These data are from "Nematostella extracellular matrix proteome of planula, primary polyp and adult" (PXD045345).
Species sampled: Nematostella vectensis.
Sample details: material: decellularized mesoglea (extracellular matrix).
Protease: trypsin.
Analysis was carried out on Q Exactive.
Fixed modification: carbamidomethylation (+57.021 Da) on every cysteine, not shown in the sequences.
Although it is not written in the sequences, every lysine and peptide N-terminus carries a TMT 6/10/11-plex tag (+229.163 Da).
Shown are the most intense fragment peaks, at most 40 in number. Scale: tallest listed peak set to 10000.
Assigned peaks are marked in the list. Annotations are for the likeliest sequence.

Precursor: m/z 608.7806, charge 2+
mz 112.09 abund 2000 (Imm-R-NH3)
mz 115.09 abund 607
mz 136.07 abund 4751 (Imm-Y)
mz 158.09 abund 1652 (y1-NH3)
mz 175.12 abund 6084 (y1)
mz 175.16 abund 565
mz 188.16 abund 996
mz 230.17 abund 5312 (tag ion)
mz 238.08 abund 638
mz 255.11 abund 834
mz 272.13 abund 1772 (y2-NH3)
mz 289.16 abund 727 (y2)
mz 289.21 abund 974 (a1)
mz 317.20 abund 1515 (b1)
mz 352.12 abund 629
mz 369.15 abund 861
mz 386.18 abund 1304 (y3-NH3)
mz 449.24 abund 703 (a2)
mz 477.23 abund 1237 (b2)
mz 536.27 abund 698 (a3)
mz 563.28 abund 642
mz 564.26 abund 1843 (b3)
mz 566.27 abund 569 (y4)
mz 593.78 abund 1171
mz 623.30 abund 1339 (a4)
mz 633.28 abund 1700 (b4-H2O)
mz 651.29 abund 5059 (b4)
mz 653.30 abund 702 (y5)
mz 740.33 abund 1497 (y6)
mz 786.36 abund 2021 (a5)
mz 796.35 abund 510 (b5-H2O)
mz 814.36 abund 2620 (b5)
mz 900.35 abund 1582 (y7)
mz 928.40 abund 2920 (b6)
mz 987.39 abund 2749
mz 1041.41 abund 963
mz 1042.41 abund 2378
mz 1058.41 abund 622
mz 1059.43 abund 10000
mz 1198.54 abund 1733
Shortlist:
* SCSSYNNR (prob. 99%)
PTMs: only the fixed ones | Molecular formula: C45[13C]4H78N15[15N]O18S | Mass error: -3.2 ppm | Share of listed intensity explained: 67% | Backbone bonds with an ion: 7 of 7 | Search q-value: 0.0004 | From protein: MAM and LDL-receptor class A domain-containing protein (NEMVEDRAFT_v1g239043, A7RL31) | Residues: 2574-2581 | Order not fixed by the main ion series: none